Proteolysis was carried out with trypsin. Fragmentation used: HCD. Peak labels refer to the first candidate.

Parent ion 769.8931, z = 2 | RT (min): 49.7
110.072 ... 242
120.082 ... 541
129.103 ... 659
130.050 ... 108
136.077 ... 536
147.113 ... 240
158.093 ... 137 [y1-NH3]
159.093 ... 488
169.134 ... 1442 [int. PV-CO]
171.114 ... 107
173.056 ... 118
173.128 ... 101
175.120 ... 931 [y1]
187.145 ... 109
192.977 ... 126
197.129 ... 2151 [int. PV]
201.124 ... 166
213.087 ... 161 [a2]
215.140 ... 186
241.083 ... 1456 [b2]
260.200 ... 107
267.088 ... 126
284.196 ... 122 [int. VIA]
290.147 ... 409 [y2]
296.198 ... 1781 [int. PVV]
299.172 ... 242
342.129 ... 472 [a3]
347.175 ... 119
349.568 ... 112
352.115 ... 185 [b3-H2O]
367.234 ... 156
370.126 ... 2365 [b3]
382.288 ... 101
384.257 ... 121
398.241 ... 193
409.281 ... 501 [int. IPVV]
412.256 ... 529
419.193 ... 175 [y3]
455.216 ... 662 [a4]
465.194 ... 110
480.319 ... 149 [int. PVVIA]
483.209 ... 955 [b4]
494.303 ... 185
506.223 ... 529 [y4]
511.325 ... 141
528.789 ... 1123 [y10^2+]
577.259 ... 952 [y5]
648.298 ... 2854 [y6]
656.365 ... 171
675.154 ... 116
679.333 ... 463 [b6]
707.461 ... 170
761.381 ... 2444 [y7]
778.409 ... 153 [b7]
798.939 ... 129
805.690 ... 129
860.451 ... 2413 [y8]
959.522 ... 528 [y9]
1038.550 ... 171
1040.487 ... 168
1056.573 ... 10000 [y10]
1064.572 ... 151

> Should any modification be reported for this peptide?
Yes, namely cyclisation to pyroglutamate on the N-terminus.

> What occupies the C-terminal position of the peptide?
Residue: arginine (R).

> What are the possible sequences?
[Gln->pyro-Glu]-QEEIPVVIAASEDR, near certain

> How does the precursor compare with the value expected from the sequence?
theoretical_mz=769.8885; error=+6.0 ppm.

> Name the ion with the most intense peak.
The peak at m/z 1056.573 belongs to y10, i.e. the last 10 residues (PVVIAASEDR), charge 1+.